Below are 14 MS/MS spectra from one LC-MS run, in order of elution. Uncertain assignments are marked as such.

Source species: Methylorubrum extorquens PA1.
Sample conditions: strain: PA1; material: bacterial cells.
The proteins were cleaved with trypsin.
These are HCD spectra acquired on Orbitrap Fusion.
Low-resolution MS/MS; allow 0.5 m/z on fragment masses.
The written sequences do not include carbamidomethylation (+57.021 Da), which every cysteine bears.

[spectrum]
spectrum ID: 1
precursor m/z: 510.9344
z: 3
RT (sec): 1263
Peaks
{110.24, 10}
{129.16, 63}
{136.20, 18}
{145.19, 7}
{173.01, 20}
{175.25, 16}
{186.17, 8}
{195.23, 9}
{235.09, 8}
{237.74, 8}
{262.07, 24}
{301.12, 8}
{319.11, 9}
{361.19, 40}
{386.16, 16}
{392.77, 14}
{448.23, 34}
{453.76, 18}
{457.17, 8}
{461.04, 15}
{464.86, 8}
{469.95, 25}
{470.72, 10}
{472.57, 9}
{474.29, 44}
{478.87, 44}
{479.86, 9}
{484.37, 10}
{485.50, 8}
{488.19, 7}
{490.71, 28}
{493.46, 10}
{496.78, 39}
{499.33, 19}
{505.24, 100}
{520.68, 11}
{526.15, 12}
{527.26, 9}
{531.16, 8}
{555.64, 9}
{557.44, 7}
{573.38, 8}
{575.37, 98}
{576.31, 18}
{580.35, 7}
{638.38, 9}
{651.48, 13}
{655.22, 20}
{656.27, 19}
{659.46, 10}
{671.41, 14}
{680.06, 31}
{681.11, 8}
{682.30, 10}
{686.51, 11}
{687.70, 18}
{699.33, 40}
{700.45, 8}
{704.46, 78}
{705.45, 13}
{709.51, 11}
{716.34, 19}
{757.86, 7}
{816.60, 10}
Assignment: [Carbamyl]-EGRPSEKETLVSR, 85%; none of these, 15%
Elemental formula: C62H107N21O24
Bonds covered: 10 of 12
Identified fragments:
145.19  a(1)
173.01  b(1)
175.25  y(1)
237.74  y(4)++
262.07  y(2)
361.19  y(3)
386.16  b(3)
457.17  y(4)-NH3
474.29  y(4)
478.87  b(8)++
505.24  precursor-H2O+++
557.44  y(5)-H2O
573.38  y(10)++
575.37  y(5)
576.31  y(5) 13C
651.48  y(11)++
680.06  y(12)++
699.33  b(6)
700.45  b(6) 13C
704.46  y(6)
705.45  y(6) 13C

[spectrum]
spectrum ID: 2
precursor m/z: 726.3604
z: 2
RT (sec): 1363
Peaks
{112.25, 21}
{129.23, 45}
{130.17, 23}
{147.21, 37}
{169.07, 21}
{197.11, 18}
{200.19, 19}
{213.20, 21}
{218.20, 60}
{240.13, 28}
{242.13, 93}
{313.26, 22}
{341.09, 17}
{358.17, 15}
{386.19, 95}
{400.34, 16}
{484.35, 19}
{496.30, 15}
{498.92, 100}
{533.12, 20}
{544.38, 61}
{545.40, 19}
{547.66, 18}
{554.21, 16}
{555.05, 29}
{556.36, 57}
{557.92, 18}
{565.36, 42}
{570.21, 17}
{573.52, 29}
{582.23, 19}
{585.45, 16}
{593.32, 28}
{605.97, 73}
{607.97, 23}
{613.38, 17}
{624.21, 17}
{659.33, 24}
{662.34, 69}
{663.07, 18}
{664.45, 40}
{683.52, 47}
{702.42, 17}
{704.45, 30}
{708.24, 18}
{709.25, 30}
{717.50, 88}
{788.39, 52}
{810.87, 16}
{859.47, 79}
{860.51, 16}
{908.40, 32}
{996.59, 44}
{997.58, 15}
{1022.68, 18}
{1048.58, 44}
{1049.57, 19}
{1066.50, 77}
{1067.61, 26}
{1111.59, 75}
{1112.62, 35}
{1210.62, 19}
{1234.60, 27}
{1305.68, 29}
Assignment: GALVDHAEN[Deamidated]GTPAAK, 99%
Elemental formula: C61H98N18O23
Bonds covered: 11 of 14
Identified fragments:
129.23  b(2) or y(1)-H2O
147.21  y(1)
200.19  y(2)-H2O
218.20  y(2)
242.13  b(3)
313.26  a(4)
386.19  y(4)
498.92  y(10)++
544.38  y(6)
545.40  y(6) 13C
556.36  y(11)++
565.36  a(6)
593.32  b(6)
605.97  y(12)++
659.33  y(7)
662.34  y(13)++
664.45  b(7)
717.50  precursor-H2O++
788.39  y(8)
859.47  y(9)
860.51  y(9) 13C
908.40  b(9)
996.59  y(10)
997.58  y(10) 13C
1066.50  b(11)
1067.61  b(11) 13C
1111.59  y(11)
1112.62  y(11) 13C
1210.62  y(12)
1234.60  b(13)
1305.68  b(14)

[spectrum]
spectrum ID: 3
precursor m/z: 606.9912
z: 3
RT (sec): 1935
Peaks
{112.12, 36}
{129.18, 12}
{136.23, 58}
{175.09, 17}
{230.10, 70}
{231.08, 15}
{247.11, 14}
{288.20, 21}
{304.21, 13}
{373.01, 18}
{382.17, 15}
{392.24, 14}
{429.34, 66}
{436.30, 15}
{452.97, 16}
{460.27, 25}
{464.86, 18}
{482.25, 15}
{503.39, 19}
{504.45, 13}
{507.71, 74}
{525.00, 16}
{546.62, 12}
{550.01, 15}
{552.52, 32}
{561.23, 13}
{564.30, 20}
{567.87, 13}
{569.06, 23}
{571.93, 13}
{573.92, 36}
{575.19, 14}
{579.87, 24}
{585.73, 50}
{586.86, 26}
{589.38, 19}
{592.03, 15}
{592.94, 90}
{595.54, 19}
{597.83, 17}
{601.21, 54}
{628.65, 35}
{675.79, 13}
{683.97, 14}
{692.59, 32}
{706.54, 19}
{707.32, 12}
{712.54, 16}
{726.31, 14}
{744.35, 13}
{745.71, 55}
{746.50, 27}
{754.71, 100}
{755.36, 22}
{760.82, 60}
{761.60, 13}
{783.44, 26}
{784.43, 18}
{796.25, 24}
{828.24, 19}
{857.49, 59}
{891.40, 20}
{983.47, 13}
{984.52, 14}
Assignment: [Carbamyl]-AAIHQAAGQAPATKGDRL, 65%; none of these, 35%
Identified fragments:
288.20  y(2)
382.17  b(8)++
429.34  y(8)++
436.30  b(4)
460.27  y(4)
464.86  y(9)++
507.71  y(15)+++
564.30  b(5)
592.94  y(12)++
601.21  precursor-H2O+++
628.65  y(13)++
692.59  y(14)++
706.54  b(7)
760.82  y(15)++
857.49  y(8)
891.40  b(9)

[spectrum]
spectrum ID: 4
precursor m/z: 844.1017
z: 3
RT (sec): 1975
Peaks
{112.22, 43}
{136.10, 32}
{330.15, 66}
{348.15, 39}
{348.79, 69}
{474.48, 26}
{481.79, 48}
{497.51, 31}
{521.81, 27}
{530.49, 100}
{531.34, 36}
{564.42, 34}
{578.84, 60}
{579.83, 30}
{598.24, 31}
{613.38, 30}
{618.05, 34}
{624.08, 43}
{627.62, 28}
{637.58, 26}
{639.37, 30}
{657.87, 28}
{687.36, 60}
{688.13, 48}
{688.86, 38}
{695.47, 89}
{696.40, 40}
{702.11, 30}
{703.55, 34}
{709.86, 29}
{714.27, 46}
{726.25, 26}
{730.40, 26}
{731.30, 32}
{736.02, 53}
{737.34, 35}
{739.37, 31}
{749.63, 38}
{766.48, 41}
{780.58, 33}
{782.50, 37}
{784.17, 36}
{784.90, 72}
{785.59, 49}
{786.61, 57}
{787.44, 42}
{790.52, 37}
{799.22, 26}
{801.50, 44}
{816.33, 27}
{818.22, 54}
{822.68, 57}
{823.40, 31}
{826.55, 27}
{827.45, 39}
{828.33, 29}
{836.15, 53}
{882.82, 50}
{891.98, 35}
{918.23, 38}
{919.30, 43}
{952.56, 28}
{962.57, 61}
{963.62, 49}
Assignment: IEHRPEEAPPPPVEGQAPPASPAR picked at isotope +1, 90%
Elemental formula: C111H173N33O35
Bonds covered: 7 of 23
Identified fragments:
530.49  b(9)++
598.24  y(6)
627.62  b(11)++
687.36  y(14)++
695.47  y(7)
696.40  y(7) 13C
736.02  y(15)++
766.48  y(8)
784.90  y(16)++
882.82  b(16)++
918.23  b(17)++
962.57  b(8)

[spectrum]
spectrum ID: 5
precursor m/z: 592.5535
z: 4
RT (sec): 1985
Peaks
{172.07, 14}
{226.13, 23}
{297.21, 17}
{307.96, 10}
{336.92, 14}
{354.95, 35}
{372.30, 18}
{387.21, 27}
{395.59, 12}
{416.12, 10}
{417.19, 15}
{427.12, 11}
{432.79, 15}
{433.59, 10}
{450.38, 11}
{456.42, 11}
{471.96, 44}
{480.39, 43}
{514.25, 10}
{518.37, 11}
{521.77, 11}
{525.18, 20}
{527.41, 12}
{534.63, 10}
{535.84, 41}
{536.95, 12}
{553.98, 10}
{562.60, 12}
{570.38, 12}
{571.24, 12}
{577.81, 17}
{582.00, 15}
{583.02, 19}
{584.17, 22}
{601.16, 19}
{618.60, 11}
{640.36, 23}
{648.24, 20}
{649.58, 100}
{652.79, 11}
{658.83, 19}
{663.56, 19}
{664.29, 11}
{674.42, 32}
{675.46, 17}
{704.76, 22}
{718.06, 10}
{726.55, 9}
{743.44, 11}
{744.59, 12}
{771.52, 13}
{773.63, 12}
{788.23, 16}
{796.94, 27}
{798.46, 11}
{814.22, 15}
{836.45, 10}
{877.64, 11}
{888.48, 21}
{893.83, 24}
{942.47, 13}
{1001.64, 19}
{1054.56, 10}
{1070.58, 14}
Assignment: [Carbamyl]-GAAHPHEAQQPQALDVGSLNRK, 75%; none of these, 25%
Identified fragments:
172.07  b(2)
372.30  b(7)++
417.19  y(3)
471.96  b(9)++
535.84  b(10)++
601.16  y(11)++
648.24  b(12)++
649.58  y(12)++
674.42  y(6)
675.46  y(6) 13C
743.44  b(7)
773.63  y(7)
814.22  b(8)
877.64  y(16)++
888.48  y(8)
942.47  b(9)
1001.64  y(9)
1070.58  b(10)

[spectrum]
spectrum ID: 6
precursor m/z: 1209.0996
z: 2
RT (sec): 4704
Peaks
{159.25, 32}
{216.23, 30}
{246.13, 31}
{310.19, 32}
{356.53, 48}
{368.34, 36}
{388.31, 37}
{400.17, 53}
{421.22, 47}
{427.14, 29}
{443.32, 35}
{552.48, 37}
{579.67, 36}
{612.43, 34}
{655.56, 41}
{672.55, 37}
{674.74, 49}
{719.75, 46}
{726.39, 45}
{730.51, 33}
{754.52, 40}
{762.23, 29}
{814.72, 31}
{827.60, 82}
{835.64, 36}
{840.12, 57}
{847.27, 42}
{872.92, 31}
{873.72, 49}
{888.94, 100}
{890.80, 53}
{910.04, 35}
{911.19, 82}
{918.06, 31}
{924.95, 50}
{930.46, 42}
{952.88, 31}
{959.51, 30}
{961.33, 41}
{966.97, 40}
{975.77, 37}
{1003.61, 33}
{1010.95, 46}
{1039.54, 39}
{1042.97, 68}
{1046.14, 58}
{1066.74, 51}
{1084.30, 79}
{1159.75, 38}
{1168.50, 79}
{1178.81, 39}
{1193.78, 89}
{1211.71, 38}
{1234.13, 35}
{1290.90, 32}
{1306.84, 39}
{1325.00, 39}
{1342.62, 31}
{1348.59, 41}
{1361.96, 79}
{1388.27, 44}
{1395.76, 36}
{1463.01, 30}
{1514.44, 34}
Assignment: VAWAAADNALQIHGGN[Deamidated]GFALEYK, 35%; none of these, 65%
Identified fragments:
159.25  imm(W)
310.19  y(2)
552.48  y(4)
827.60  y(7)
1159.75  y(22)++
1193.78  y(11)
1306.84  y(12)
1361.96  b(13)

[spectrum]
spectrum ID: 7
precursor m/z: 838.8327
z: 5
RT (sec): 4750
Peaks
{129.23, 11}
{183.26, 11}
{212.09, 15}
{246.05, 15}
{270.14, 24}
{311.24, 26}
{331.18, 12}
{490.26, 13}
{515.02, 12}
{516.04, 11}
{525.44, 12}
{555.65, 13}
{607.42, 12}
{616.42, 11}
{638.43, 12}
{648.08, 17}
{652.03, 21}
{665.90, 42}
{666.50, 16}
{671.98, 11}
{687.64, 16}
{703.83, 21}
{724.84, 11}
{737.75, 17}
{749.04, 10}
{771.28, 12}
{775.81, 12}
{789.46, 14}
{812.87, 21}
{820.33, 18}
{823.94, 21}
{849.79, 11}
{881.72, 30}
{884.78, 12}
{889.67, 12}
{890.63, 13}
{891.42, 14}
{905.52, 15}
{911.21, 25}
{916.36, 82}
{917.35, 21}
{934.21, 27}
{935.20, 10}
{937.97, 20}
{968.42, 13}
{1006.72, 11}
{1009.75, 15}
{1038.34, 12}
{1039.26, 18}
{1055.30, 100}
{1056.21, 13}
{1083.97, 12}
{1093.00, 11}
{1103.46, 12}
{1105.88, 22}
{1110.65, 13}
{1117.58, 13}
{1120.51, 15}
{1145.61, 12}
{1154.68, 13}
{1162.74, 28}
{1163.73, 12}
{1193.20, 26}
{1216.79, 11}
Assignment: SNDERFVSPLQGIPNVILTPHIGGSTEEAQDRIGSEVAR picked at isotope +1, 90%
Elemental formula: C179H290N54O62
Bonds covered: 9 of 38
Identified fragments:
246.05  y(2)
665.90  b(12)++ or y(12)++
881.72  y(17)++
916.36  y(26)+++
934.21  b(17)++
937.97  y(18)++
1006.72  y(19)++
1055.30  y(20)++
1105.88  y(21)++
1145.61  b(10)

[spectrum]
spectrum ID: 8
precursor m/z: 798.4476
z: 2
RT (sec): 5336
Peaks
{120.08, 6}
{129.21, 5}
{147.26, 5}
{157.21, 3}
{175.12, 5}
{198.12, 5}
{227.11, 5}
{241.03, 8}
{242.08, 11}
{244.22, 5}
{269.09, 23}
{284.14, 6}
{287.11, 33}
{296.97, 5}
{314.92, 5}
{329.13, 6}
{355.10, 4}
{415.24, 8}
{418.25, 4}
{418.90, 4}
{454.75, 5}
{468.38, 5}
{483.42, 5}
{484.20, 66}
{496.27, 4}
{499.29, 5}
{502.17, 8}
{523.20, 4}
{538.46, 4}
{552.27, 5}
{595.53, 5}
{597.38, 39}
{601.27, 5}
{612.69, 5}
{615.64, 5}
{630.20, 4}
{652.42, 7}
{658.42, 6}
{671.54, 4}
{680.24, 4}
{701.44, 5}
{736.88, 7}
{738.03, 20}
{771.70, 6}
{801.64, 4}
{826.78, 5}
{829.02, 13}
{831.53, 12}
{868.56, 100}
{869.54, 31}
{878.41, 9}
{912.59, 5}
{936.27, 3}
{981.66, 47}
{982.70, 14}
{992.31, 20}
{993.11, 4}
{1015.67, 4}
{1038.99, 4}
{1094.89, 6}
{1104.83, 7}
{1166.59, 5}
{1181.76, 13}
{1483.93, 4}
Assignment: [Carbamyl]-GSVQSIIPLGGQGALR, 85%; none of these, 15%
Elemental formula: C68H118N22O22
Bonds covered: 8 of 15
Identified fragments:
157.21  y(1)-H2O
175.12  y(1)
269.09  b(3)-H2O
287.11  b(3)
415.24  b(4)
484.20  b(5)-H2O
502.17  b(5)
597.38  b(6)-H2O
601.27  y(6)
658.42  y(7)
868.56  y(9)
869.54  y(9) 13C
981.66  y(10)
982.70  y(10) 13C
1181.76  y(12)

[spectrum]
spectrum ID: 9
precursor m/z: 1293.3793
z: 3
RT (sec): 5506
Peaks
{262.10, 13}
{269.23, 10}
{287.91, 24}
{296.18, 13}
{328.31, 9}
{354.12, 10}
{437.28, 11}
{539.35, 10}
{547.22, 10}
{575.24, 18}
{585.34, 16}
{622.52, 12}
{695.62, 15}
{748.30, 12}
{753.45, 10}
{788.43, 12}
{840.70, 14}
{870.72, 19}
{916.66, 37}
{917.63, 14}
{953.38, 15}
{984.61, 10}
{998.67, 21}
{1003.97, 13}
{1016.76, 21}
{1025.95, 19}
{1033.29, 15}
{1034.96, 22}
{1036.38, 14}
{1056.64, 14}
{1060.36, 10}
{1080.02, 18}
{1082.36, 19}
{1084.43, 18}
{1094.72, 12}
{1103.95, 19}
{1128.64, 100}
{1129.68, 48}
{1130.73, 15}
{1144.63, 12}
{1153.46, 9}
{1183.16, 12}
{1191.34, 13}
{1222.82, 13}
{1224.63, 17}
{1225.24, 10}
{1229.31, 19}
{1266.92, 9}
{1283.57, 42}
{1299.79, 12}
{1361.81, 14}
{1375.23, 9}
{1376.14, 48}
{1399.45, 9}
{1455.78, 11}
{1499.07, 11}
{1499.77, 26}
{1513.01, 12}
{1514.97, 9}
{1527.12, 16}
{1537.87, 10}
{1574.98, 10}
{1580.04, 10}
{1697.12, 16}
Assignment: VLTEAAVN[Deamidated]GKVDTLDGLKENVIVGSLIPAGTGSLAADIR, 30%; none of these, 70%
Identified fragments:
296.18  b(3)-H2O
585.34  b(6)
984.61  b(10)
1034.96  b(20)++
1128.64  y(12)
1129.68  y(12) 13C
1222.82  y(37)+++
1224.63  y(13)-NH3 or y(25)-H2O++
1299.79  b(13)
1376.14  b(27)++
1499.07  y(16)
1499.77  a(15)

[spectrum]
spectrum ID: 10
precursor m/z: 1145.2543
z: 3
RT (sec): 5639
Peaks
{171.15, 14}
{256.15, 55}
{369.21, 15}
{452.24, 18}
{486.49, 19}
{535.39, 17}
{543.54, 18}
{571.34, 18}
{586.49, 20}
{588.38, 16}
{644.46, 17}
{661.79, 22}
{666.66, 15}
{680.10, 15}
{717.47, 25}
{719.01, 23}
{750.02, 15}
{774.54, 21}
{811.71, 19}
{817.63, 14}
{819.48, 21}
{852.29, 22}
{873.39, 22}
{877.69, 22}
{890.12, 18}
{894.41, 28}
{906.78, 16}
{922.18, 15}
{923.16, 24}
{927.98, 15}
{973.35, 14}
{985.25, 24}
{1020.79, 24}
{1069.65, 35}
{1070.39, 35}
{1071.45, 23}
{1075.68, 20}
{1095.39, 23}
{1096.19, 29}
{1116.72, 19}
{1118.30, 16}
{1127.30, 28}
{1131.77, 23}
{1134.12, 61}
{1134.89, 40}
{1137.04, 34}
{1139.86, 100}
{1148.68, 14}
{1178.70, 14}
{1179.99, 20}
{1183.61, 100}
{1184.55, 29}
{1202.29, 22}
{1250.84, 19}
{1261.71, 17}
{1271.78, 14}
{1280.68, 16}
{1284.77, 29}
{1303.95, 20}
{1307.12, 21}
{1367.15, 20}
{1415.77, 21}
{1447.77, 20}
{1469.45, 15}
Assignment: [Carbamyl]-VILESVKDKLPGSVFTETYTNPVNDTPEAAR, 30%; none of these, 70%
Identified fragments:
256.15  b(2)
369.21  b(3)
535.39  y(10)++
543.54  y(5)
644.46  y(6)
873.39  y(8)
890.12  y(16)++
985.25  b(18)-H2O++
1069.65  y(10)
1075.68  b(19)++
1183.61  y(11)
1184.55  y(11) 13C
1284.77  y(12)
1447.77  y(13)

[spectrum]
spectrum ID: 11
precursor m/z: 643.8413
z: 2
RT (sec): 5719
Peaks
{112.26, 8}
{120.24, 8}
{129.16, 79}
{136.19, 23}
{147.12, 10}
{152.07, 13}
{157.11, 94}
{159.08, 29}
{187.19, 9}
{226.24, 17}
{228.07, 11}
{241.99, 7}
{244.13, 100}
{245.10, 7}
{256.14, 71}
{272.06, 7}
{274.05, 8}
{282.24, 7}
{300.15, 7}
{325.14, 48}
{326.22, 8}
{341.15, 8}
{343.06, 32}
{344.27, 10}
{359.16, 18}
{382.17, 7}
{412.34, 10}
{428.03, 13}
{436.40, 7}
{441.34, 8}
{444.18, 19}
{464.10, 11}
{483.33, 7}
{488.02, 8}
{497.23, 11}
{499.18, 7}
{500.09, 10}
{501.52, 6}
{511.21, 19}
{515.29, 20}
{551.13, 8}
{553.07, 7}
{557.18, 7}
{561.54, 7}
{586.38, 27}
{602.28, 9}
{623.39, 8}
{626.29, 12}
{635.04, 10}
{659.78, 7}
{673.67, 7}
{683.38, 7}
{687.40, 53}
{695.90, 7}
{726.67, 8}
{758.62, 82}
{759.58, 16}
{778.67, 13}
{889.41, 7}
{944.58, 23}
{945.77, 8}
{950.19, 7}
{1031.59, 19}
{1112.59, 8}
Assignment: [Carbamyl]-IVSWATAGVDPK, 90%
Elemental formula: C58H91N15O18
Bonds covered: 10 of 11
Identified fragments:
129.16  a(1)
147.12  y(1)
157.11  b(1)
159.08  imm(W)
226.24  y(2)-H2O
228.07  a(2)
244.13  y(2)
256.14  b(2)
325.14  b(3)-H2O
341.15  y(3)-H2O
343.06  b(3)
359.16  y(3)
441.34  y(4)-NH3
497.23  y(5)-H2O
511.21  b(4)-H2O
515.29  y(5)
586.38  y(6)
635.04  precursor-H2O++
683.38  b(6)-H2O
687.40  y(7)
758.62  y(8)
759.58  y(8) 13C
944.58  y(9)
945.77  y(9) 13C
1031.59  y(10)
1112.59  y(11)-H2O or a(11)

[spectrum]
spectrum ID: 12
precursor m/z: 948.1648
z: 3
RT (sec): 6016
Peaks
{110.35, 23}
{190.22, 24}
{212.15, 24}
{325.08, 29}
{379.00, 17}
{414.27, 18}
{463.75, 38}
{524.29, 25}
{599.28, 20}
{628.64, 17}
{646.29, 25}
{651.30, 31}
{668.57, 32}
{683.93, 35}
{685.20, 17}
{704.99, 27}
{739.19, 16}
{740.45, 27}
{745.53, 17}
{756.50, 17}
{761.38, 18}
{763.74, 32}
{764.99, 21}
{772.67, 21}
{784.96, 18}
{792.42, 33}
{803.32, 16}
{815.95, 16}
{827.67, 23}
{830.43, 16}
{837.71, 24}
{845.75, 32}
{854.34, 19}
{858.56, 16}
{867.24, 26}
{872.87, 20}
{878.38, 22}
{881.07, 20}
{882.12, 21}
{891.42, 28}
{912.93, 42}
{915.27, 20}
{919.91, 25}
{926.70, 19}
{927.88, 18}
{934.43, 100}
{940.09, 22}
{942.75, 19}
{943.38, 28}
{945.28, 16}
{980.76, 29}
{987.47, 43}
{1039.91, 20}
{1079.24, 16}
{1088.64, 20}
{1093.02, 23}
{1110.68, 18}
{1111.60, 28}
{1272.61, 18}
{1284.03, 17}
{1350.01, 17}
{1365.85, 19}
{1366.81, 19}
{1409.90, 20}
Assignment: no peptide assigned

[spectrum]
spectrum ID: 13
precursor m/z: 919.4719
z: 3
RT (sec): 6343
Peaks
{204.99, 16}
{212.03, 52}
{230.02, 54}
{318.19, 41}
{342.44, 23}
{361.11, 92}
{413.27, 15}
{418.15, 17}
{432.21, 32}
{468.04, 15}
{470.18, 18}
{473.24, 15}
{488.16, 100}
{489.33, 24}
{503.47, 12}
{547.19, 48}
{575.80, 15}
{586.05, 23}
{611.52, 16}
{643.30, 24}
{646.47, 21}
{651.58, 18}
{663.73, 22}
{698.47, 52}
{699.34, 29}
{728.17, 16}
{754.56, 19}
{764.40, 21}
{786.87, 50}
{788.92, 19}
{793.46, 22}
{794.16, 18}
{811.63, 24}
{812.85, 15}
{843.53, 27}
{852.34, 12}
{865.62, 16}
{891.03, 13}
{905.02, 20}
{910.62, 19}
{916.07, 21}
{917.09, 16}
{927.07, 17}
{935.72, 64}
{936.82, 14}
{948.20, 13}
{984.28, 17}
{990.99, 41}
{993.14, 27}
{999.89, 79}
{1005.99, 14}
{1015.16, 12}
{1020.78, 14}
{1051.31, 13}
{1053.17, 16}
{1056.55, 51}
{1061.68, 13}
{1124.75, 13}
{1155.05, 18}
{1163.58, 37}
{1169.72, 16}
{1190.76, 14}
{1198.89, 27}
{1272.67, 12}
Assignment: [Carbamyl]-SVMADVLQNAVNEANQQIVTDKGLR, 40%; none of these, 60%
Identified fragments:
212.03  b(2)-H2O
230.02  b(2)
361.11  b(3)
432.21  b(4)
473.24  y(4)
547.19  b(5)
643.30  b(12)++
793.46  y(14)++
935.72  y(17)++
999.89  y(18)++
1056.55  y(19)++
1163.58  y(21)++
1198.89  y(22)++

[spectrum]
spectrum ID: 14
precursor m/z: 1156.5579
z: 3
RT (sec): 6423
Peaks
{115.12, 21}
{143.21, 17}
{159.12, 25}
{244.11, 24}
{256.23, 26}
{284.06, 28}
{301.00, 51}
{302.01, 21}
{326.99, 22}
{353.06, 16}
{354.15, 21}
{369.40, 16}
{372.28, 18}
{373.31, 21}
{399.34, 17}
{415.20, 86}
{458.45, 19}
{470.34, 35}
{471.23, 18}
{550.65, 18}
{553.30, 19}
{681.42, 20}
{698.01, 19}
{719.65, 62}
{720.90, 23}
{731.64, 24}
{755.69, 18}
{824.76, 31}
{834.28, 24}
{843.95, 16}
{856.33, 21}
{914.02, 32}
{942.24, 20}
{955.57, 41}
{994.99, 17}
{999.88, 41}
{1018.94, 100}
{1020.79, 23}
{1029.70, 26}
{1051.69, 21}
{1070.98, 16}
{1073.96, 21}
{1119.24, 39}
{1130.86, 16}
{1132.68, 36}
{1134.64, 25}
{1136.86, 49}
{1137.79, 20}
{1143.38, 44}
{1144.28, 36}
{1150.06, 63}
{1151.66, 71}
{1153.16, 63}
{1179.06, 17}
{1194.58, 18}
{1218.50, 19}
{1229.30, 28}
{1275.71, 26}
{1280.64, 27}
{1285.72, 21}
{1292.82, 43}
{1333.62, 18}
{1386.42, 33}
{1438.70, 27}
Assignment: [Carbamyl]-AADNPWGEGATTLEWTLSSPPPFHQFETLPK, 40%; none of these, 60%
Identified fragments:
115.12  b(1)
159.12  imm(W)
244.11  y(2)
301.00  b(3)
415.20  b(4)
458.45  y(4)
719.65  y(12)++
856.33  a(8) or y(23)-H2O+++
1018.94  y(27)+++
1070.98  y(18)++
1292.82  y(23)++
1438.70  b(14)-H2O